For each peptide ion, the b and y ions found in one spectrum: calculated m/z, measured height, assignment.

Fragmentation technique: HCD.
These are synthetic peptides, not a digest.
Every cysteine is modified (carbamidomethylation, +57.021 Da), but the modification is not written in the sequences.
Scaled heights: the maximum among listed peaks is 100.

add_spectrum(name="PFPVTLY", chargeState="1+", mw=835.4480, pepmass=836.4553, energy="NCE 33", masses=[182.081,245.128,295.165,342.181,396.213,441.250,495.281,542.297,592.334,655.381,739.403], heights=[5,100,9,43,21,45,5,20,89,12,9], ion=["y1","b2","y2","b3","y3","b4","y4","b5","y5","b6","y6"])

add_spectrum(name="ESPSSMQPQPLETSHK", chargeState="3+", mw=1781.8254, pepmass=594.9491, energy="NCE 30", masses=[147.113,217.082,284.172,371.204,406.219,472.251,518.775,601.294,619.239,691.840,714.378,735.356,747.298,783.883,811.431,1036.542], heights=[3,6,4,3,17,8,20,10,2,3,6,5,6,13,100,32], ion=["y1","b2","y2","y3","y7++","y4","y9++","y5","b6","y12++","y6","y13++","b7","y14++","y7","y9"])

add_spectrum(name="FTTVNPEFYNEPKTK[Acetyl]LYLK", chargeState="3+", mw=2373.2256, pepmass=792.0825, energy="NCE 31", masses=[147.113,249.123,260.197,423.260,516.826,536.344,638.369,793.435,857.956,906.483,963.504,1032.645,1063.562,1161.688,1275.731,1438.794], heights=[22,21,18,9,20,6,5,8,8,100,38,74,8,9,24,19], ion=["y1","b2","y2","y3","y8++","y4","y10++","y12++","y13++","y14++","y15++","y8","y17++","y9","y10","y11"])

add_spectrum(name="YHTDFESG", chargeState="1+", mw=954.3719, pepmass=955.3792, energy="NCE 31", masses=[292.114,301.130,402.177,439.182,517.204,655.257,664.273,792.316,793.315,880.347], heights=[2,100,26,2,21,3,15,13,16,4], ion=["y3","b2","b3","y4","b4","y6","b5","y7","b6","b7"])

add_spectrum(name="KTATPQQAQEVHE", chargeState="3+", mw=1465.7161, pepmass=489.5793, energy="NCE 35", masses=[148.060,230.150,250.147,285.119,301.187,314.177,321.148,356.667,378.206,384.188,402.235,413.725,499.287,513.230,533.252,627.346,641.289,712.326,755.405,826.442,840.385], heights=[2,4,3,100,6,23,3,2,7,13,78,3,12,20,6,30,20,33,8,1,9], ion=["y1","b2","b5++","y2","b3","b6++","y5++","y6++","b7++","y3","b4","b8++","b5","y4","y9++","b6","y5","y6","b7","b8","y7"])

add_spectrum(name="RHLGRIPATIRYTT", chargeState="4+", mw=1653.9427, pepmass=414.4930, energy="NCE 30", masses=[120.066,204.129,221.113,301.187,334.870,367.233,407.251,424.598,451.278,464.273,478.953,501.801,512.635,518.295,540.278,558.343,624.857,653.362,754.409,922.499], heights=[76,30,6,10,7,27,82,100,17,8,19,34,61,8,33,14,69,20,5,15], ion=["y1","b3++","y2","b8+++","b9+++","b6++","b3","b11+++","b8++","b4","b12+++","b9++","b13+++","y9++","y4","b10++","y11++","y5","y6","y8"])

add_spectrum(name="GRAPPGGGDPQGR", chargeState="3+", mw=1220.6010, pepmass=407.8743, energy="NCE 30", masses=[175.119,191.614,214.130,229.130,232.140,240.140,268.651,285.167,286.643,297.161,325.672,360.199,382.220,457.252,536.294,572.279,593.315,629.300,650.337,686.322,743.343,765.364,840.396], heights=[7,4,7,43,11,2,3,31,1,10,3,17,12,100,19,4,8,1,14,7,17,16,3], ion=["y1","b4++","b2","y4++","y2","b5++","b6++","b3","y5++","b7++","b8++","y3","b4","y4","b6","y5","b7","y6","b8","y7","y8","b9","y9"])

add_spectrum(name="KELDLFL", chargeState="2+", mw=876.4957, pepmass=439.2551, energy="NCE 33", masses=[132.102,258.145,279.170,371.229,486.256,599.340,746.408], heights=[100,18,30,27,56,90,25], ion=["y1","b2","y2","b3","b4","b5","b6"])

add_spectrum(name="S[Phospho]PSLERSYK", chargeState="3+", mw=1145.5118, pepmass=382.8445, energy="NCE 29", masses=[147.113,265.058,277.158,310.176,341.680,375.663,397.208,398.222,441.738,490.264,553.309,682.352,795.436], heights=[100,13,16,15,29,24,17,84,61,19,35,52,31], ion=["y1","b2","y4++","y2","y5++","b6++","y3","y6++","y7++","y8++","y4","y5","y6"])

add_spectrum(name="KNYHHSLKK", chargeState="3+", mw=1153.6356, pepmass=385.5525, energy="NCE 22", masses=[136.074,147.113,272.137,275.208,306.695,340.667,375.224,384.183,388.292,440.725,456.756,475.324,504.772,513.778,543.267,612.383,680.326,749.442,880.442], heights=[1,22,2,2,47,14,6,7,5,7,12,25,49,100,29,7,2,2,11], ion=["imm Y","y1","b4++","y2","y5++","b5++","y6++","b6++","y3","b7++","y7++","y4","b8++","y8++","b4","y5","b5","y6","b7"])

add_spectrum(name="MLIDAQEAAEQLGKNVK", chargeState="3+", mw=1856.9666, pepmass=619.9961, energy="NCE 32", masses=[147.113,245.132,246.181,358.216,360.224,473.243,488.319,529.304,545.341,593.825,657.854,658.425,693.373,750.886,786.483,807.428,863.970,915.526,986.563,1057.600,1186.643,1314.701], heights=[9,53,4,4,9,1,4,4,20,9,12,8,38,79,9,100,22,14,21,22,14,2], ion=["y1","b2","y2","b3","y3","b4","y4","y10++","y5","y11++","y12++","y6","y13++","y14++","y7","y15++","y16++","y8","y9","y10","y11","y12"])